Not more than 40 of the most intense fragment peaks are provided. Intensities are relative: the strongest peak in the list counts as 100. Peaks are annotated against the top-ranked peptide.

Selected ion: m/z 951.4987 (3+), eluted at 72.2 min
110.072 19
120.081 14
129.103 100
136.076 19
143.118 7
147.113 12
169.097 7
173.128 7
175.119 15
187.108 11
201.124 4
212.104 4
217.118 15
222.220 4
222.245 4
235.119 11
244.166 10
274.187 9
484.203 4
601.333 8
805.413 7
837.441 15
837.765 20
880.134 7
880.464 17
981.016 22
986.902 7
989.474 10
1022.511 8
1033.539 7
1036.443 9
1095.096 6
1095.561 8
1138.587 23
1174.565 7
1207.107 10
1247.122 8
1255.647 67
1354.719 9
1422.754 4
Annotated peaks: 1255.647: y22 2+, 1138.587: y20 2+, 981.016: y17 2+, 110.072: immonium H, 136.076: immonium Y, 880.464: y23 3+ isotope, 175.119: y1, 120.081: immonium F, 187.108: a2, 235.119: int PH, 1207.107: y21 2+, 274.187: y2, 1247.122: y22-NH3 2+, 880.134: y23 3+, 173.128: int SL-CO, 1033.539: y9, 201.124: int SL, 1422.754: y12
Putative IDs:
1. DVKPHSLDGLRPDEFLGLTHTYSVR | 0.90
Modified residues: none
Calculated monoisotopic mass: 2851.4617 Da
Precursor mass error: +4.4 ppm
Cleavages seen: 9 of 24
From protein: Transmembrane 9 superfamily member 1 (TM9SF1, O15321)
Taxon: Homo sapiens
Order not fixed by the main ion series: D1-V2, S6-D8, G9-D13, E14-L16, G17-S23

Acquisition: The sample derives from Homo sapiens. Recorded for this sample: material: liver tissue; method: LC-MS/MS, Q Exactive HF. Digestion of the proteins employed trypsin. The peptide ions were fragmented by HCD.